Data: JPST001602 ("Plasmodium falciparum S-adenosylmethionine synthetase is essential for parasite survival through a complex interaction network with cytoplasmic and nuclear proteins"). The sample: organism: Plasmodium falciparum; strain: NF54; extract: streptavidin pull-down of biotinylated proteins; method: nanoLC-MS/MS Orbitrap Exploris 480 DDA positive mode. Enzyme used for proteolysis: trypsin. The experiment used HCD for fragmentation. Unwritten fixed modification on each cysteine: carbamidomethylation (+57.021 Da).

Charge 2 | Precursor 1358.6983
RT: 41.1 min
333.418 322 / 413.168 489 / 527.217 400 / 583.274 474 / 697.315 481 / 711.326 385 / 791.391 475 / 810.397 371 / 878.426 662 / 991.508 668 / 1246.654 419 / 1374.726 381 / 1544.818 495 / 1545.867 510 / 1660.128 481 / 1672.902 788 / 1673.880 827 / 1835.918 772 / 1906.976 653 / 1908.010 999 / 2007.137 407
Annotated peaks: [(413.168, "int. PDEA"), (583.274, "int. PDEAVA"), (711.326, "b7"), (791.391, "y8"), (810.397, "b8"), (878.426, "y9"), (991.508, "y10"), (1246.654, "y13"), (1374.726, "y14"), (1544.818, "y16"), (1672.902, "y18"), (1835.918, "y19"), (1906.976, "y20"), (1908.010, "b20-18")]
Peptide: AINPDEAVAYGAAVQAAILSGDQSSAVK
Estimated confidence: 90%
PTMs: none; Precursor mass error: +3.9 ppm; Share of listed intensity explained: 70%; Cleavages seen: 10 of 27; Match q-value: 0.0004; Measured neutral mass: 2715.382 Da; Residues the ladder does not order: A1-A7, G11-A12, A13-V14, A16-I18, G21-K28